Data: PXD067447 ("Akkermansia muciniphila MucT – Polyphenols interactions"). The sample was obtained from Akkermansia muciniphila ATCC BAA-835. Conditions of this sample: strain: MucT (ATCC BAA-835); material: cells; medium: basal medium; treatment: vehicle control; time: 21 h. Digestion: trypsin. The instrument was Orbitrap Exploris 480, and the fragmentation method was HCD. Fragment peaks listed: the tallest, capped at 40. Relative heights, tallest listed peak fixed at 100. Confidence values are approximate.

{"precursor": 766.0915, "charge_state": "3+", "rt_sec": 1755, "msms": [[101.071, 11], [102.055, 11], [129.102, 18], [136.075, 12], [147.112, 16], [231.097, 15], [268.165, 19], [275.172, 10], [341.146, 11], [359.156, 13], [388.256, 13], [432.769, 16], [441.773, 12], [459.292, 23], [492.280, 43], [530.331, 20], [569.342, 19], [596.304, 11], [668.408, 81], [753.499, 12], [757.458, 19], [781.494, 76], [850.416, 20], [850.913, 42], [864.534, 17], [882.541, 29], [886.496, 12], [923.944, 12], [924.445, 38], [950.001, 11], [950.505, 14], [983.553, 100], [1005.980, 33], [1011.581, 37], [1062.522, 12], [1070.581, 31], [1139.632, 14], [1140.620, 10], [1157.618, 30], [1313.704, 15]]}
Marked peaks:
y9	983.553
b6	668.408
b7	781.494
y9++	492.280
b9	1011.581
y10	1070.581
y11	1157.618
b8	882.541
y4	459.292
y5	530.331
b5	569.342
y7	757.458
y1-H2O	129.102
b8-H2O	864.534
b8-H2O++	432.769
y1	147.112
b12	1313.704
int TE	231.097
b10	1139.632
y3	388.256
int TEQ	359.156
a7	753.499
b8++	441.773
y8	886.496
int PENLAA	596.304
int PEN	341.146
immonium E	102.055
immonium Q	101.071
y2	275.172
Interpretation: IRDALVITEQSSPENLAALQK
Estimated confidence: very strong
Other contenders: n/a
Theoretical neutral mass: 2295.2434 Da | Bond coverage: 15 of 20 | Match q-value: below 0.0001 | Protein match: Ribosomal L11 methyltransferase (Amuc_1619, B2ULZ5) | Residues: 83-103 | Measured neutral mass: 2295.253 Da